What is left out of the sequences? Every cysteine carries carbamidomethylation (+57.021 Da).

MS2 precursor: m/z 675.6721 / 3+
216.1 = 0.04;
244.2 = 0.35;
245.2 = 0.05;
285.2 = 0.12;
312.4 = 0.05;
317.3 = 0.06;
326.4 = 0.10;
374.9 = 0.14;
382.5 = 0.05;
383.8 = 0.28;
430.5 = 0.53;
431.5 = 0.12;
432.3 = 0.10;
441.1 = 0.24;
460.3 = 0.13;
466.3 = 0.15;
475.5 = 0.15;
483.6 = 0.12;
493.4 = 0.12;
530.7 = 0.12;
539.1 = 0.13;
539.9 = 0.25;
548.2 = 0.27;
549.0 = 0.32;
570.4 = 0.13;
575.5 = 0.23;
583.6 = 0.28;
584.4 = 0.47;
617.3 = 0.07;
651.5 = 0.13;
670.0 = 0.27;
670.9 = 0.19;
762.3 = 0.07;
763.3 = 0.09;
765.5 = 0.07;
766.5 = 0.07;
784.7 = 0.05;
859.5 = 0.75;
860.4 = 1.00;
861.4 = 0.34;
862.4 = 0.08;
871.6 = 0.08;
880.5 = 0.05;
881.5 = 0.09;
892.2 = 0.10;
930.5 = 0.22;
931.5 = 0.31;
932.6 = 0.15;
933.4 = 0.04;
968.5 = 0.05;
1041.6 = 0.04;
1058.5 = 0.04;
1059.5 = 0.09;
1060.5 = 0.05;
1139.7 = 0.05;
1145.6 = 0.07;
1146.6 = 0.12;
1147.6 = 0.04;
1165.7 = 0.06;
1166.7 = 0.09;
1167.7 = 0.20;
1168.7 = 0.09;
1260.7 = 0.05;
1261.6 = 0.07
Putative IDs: {"RKPPTANNSQAPSTN(deam)SEPK": 0.70, "RKPPTAN(deam)NSQAPSTNSEPK": 0.20, "RKPPTANN(deam)SQAPSTNSEPK": 0.05}
The peaks do not settle the modification site.
Protein match: Serine/threonine-protein kinase tousled-like 1 (TLK1, Q9UKI8)
Location: 349-367
Organism: Homo sapiens
Neutral mass: 2023.994 Da
Fragment annotation, assuming the first: 860.4 y8, 244.2 y2, 861.4 y8 M+1, 931.5 y9, 583.6 b11²⁺, 548.2 b10²⁺, 670.0 precursor-H2O³⁺, 466.3 y9²⁺, 932.6 y9 M+1, 460.3 y4, 651.5 b6, 530.7 y10²⁺, 285.2 b2, 1146.6 y11, 326.4 b6²⁺, 763.3 y7, 1059.5 y10, 765.5 b7, 1165.7 b11, 1260.7 y12, 1060.5 y10 M+1, 1041.6 y10-H2O

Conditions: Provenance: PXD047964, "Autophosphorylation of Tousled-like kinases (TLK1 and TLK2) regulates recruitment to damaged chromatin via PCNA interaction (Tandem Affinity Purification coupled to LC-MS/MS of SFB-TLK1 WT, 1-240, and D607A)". Material from Homo sapiens was analysed. Sample details: strain: HEK293T; material: cells; treatment: tandem affinity purification with SFB-TLK1 bait; extract: streptavidin and S-protein affinity purified complexes. The peptides result from digestion with trypsin. Data acquired on Orbitrap Fusion Lumos. Fragment m/z values are accurate only to about 0.5.